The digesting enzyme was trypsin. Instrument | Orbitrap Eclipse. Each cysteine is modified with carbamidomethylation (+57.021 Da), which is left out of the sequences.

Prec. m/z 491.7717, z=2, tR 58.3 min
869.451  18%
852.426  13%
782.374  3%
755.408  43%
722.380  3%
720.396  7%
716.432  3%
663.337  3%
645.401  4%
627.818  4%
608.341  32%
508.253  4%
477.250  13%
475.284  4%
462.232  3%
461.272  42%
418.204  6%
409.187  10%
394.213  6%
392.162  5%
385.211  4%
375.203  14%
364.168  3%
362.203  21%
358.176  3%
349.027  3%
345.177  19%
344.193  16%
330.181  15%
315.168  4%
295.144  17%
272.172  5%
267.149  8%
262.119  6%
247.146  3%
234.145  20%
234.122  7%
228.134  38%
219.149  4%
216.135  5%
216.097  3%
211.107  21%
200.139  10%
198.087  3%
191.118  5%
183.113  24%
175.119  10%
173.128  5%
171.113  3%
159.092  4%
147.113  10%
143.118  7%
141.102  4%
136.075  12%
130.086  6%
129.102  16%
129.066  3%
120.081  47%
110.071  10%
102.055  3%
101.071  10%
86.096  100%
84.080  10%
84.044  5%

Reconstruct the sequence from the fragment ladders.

The precursor, m/z 491.7717 with charge state 2+, has neutral mass 981.529 Da.

y ladder, starting at 19.018 for water plus a proton, read from the C-terminus:
y1 147.113: +128.095 = K
y2 234.145: +87.032 = S
y3 362.203: +128.058 = Q
y4 461.272: +99.069 = V
y5 608.341: +147.069 = F
y6 755.408: +147.067 = F
y7 869.451: +114.043 = N
Between the last y ion and the whole peptide (MH+): 113.09 = L/I

b series, N-terminal residue first, counted from a proton (1.007):
b2 228.134: +227.127 = a gap that could be A + R, or L/I + N, or Q + V
b3 375.203: +147.069 = F

For the matched peptide, LNFFVQSK, the calculated mass is 981.528 Da. The steps do not tell L from I, so the letters chosen there are not shown by the ladders.

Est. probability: 0.99
Peak labels: [(86.096, "Imm-L/I"), (120.081, "Imm-F"), (755.408, "y_6"), (461.272, "y_4"), (228.134, "b_2"), (608.341, "y_5"), (211.107, "b_2-NH3"), (362.203, "y_3"), (234.145, "y_2"), (345.177, "y_3-NH3"), (869.451, "y_7"), (295.144, "internal FF"), (344.193, "y_3-H2O"), (129.102, "y_1-H2O"), (375.203, "b_3"), (852.426, "y_7-NH3"), (84.080, "Imm-K-NH3"), (101.071, "Imm-Q"), (200.139, "a_2"), (409.187, "internal NFF"), (147.113, "y_1"), (267.149, "internal FF-CO"), (234.122, "internal NF-CO"), (394.213, "internal FFV"), (130.086, "y_1-NH3"), (262.119, "internal NF"), (84.044, "Imm-Q-NH3"), (216.135, "y_2-H2O"), (219.149, "internal FV-CO"), (508.253, "internal NFFV"), (315.168, "internal VQS"), (198.087, "internal QS-H2O"), (462.232, "internal FVQS"), (358.176, "b_3-NH3"), (216.097, "internal QS"), (247.146, "internal FV")]